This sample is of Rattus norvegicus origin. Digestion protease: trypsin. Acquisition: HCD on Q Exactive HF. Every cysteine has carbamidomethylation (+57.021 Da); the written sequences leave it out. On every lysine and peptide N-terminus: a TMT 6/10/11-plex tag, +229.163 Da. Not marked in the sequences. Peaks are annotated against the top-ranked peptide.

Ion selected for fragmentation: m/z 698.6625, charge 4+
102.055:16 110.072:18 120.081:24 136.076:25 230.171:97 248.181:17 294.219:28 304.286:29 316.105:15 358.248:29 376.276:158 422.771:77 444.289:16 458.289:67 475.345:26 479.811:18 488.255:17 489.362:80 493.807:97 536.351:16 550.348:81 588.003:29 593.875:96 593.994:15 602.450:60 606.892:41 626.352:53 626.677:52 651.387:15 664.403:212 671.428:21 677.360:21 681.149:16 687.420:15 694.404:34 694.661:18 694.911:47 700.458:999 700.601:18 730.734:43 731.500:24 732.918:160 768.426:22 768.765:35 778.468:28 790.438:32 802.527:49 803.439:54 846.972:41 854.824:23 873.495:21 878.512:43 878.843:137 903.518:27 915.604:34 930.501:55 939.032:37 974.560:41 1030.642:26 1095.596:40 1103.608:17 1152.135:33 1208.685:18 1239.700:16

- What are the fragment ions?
  376.276: y1; 489.362: y2; 602.450: y3; 802.527: y5; 915.604: y6; 1030.642: y7; 593.875: y8++; 651.387: y9++; 732.918: y10++; 790.438: y11++; 846.972: y12++; 903.518: y13++; 939.032: y14++; 974.560: y15++; 294.219: b1++; 358.248: b2++; 422.771: b3++; 458.289: b4++; 493.807: b5++; 550.348: b6++; 606.892: b7++; 664.403: b8++; 588.003: b11+++; 626.352: b12+++; 1095.596: b15++; 730.734: b15+++; 1152.135: b16++; 768.426: b16+++; 1208.685: b17++; 930.501: b12-NH3++; 694.404: p-NH3++++; 102.055: imm E; 136.076: imm Y; 230.171: intact tag; 694.661: p-NH3++++ isotope; 694.911: p-NH3++++ 2nd isotope; 768.765: b16+++ isotope

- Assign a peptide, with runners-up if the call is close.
  KQEAAILDYDRDIAEIIK (prob. 99%)

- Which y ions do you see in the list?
  y1, y2, y3, y5, y6, y7, y8, y9, y10, y11, y12, y13, y14 and y15.

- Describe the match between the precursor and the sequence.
  A theoretical m/z of 698.6598 puts the error at +3.9 ppm.

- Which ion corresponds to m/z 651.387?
  The peak at m/z 651.387 comes from y9++, that is, the last 9 residues (DRDIAEIIK), charge 2+.